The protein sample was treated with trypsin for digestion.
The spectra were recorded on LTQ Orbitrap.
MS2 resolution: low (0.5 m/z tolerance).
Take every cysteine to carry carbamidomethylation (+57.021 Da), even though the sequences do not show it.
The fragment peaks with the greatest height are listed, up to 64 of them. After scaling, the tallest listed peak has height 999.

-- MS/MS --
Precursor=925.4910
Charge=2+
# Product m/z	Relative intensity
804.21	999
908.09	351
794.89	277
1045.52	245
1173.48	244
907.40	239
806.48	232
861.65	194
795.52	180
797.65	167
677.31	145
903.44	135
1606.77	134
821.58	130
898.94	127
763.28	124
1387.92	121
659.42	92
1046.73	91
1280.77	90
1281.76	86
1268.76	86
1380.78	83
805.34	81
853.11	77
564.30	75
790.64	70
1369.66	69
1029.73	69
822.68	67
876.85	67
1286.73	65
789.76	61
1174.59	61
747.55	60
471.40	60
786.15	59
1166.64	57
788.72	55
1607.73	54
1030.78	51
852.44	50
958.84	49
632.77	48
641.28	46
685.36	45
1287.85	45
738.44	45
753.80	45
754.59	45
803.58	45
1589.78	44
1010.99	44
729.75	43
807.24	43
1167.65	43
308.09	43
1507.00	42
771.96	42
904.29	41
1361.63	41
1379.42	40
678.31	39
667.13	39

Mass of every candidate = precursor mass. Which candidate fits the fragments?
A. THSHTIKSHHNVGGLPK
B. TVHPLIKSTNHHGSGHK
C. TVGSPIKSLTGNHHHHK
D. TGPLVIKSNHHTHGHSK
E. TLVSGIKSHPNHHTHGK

Answer: A (THSHTIKSHHNVGGLPK). Match counts for b and y ions: 21 for A, 3 for B, 3 for C, 3 for D and 2 for E.

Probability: 0.99
Matched peaks:
ion	m/z
b3-H2O	308.09
y5	471.40
b5	564.30
b6-H2O	659.42
b6	677.31
b6 isotope	678.31
y14++	763.28
y15-H2O++	797.65
b15++	804.21
y15++	806.48
y8	821.58
y8 isotope	822.68
y10	1045.52
b10	1166.64
b10 isotope	1167.65
y11	1173.48
y11 isotope	1174.59
y12-H2O	1268.76
b11	1280.77
b11 isotope	1281.76
y12	1286.73
y12 isotope	1287.85
b12-H2O	1361.63
y13-H2O	1369.66
y13	1387.92
b15-NH3	1589.78
b15	1606.77
b15 isotope	1607.73